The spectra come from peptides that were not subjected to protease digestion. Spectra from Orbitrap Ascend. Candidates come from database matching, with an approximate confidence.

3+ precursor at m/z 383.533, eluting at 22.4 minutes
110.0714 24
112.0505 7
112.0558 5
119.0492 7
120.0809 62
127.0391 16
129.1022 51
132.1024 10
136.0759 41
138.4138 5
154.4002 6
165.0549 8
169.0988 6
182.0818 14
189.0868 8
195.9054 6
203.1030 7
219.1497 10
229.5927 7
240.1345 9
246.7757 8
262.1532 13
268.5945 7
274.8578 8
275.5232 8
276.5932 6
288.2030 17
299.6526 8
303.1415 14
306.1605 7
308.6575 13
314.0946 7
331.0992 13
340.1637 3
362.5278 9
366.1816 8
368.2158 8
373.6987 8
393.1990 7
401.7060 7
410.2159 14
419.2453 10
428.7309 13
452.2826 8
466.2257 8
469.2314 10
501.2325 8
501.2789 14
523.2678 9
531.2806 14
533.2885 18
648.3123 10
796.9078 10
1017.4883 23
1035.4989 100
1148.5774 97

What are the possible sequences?
1. SERKDNMRL [99%]

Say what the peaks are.
1017.4883 b8+, 533.2885 y4+, 288.2030 y2+, 501.2789 b4+, 531.2806 y8++, 308.6575 b5++, 419.2453 y3+, 648.3123 y5+, 132.1024 y1+, 189.0868 a2+, 299.6526 b5-H2O++

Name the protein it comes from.
Integrin alpha-11 (ITGA11, Q9UKX5), residues 97 to 105.

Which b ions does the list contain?
b4, b5 and b8.